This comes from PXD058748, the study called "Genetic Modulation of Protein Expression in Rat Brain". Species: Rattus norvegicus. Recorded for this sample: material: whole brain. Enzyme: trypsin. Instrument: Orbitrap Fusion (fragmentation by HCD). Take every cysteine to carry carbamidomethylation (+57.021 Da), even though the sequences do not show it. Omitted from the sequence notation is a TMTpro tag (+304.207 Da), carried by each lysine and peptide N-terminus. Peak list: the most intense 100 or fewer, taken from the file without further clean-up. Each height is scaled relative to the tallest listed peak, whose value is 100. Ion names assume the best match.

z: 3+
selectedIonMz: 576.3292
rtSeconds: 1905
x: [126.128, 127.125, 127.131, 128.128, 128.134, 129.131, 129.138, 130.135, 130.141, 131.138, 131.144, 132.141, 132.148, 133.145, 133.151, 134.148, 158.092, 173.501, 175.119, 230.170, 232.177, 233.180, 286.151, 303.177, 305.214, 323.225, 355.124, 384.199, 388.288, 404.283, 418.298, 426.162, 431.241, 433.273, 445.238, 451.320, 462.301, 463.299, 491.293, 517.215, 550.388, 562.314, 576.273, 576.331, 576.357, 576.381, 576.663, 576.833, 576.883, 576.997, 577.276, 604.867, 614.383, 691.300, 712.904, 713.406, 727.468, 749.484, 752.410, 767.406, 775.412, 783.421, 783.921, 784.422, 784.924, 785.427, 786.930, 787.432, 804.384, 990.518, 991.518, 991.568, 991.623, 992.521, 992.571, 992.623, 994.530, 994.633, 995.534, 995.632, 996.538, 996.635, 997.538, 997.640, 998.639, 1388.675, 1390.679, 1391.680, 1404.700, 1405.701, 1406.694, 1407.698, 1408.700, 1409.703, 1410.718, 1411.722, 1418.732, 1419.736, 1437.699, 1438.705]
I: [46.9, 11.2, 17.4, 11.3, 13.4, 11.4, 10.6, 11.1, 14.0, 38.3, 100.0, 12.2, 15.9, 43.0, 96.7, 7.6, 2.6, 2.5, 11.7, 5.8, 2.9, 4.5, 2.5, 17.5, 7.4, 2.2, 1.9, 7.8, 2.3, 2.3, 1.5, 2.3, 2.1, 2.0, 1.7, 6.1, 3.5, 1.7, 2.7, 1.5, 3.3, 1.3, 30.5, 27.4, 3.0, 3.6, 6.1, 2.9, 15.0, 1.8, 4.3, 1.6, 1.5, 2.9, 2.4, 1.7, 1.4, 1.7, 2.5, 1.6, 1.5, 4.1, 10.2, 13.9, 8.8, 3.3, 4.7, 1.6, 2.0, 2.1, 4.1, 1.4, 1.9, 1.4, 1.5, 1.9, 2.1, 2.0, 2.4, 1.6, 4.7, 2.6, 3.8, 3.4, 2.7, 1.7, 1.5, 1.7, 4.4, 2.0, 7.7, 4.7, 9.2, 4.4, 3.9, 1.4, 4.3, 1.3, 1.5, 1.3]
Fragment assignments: 175.119 -> y1, 303.177 -> y2, 691.300 -> y6, 804.384 -> y7, 491.293 -> b1, 462.301 -> b2++, 604.867 -> b5++, 712.904 -> b7++, 158.092 -> y1-NH3, 286.151 -> y2-NH3, 463.299 -> a1, 576.331 -> precursor+++, 305.214 -> whole tag, 126.128 -> reporter, 127.125 -> reporter, 127.131 -> reporter, 128.128 -> reporter, 128.134 -> reporter, 129.131 -> reporter, 129.138 -> reporter, 130.135 -> reporter, 130.141 -> reporter, 131.138 -> reporter, 131.144 -> reporter, 132.141 -> reporter, 132.148 -> reporter, 133.145 -> reporter, 133.151 -> reporter, 134.148 -> reporter, 576.663 -> precursor+++ isotope, 576.997 -> precursor+++ 2nd isotope, 713.406 -> b7++ isotope
Call: WKIDGSEQR
ID confidence: confident, 99%
Also possible: none found
Calculated mass: 1725.9659 Da
Error: -0.1 ppm
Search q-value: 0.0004
From protein: Ig kappa chain C region, A allele (P01836)
Protein positions: 40-48
Taxon: Rattus norvegicus
Measured neutral mass: 1725.966 Da
Stretches of unproven order: D4-G5, S6-E7